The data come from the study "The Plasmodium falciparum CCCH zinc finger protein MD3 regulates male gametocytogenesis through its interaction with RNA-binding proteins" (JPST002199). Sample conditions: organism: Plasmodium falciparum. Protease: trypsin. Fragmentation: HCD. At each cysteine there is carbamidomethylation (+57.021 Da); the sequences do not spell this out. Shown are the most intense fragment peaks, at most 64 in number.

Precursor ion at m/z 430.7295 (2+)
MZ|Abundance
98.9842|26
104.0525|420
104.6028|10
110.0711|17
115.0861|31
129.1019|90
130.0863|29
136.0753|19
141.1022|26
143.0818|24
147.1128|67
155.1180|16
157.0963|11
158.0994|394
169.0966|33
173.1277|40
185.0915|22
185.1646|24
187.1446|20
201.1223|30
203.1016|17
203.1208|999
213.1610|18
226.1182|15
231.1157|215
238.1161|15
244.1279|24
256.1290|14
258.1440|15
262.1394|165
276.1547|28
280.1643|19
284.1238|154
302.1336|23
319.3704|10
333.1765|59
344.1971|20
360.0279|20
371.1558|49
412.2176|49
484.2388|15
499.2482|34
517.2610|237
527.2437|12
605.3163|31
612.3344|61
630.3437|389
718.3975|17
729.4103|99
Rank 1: MVLSPADK [99%]
Mods: none; Molecular formula: C37H65N9O12S; Theoretical neutral mass: 859.4473 Da; Precursor error: -3.4 ppm; Matched intensity: 81%; Cleavages seen: 6 of 7; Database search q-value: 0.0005; Order taken from the database: S4-P5
Fragment matches: imm M (104.05); y1-H2O (129.10); y1-NH3 (130.09); internal PA-CO (141.10); y1 (147.11); internal SP-CO (157.10); internal PA (169.10); internal LS-CO (173.13); internal SP (185.09); internal VL-CO (185.16); internal LS (201.12); a2 (203.12); internal VL (213.16); b2 (231.12); internal SPA-H2O (238.12); y2-H2O (244.13); internal SPA (256.13); y2 (262.14); internal PAD (284.12); y3 (333.18); b3 (344.20); internal SPAD (371.16); y4-H2O (412.22); y5-H2O (499.25); y5 (517.26); y6-H2O (612.33); y6 (630.34); y7 (729.41)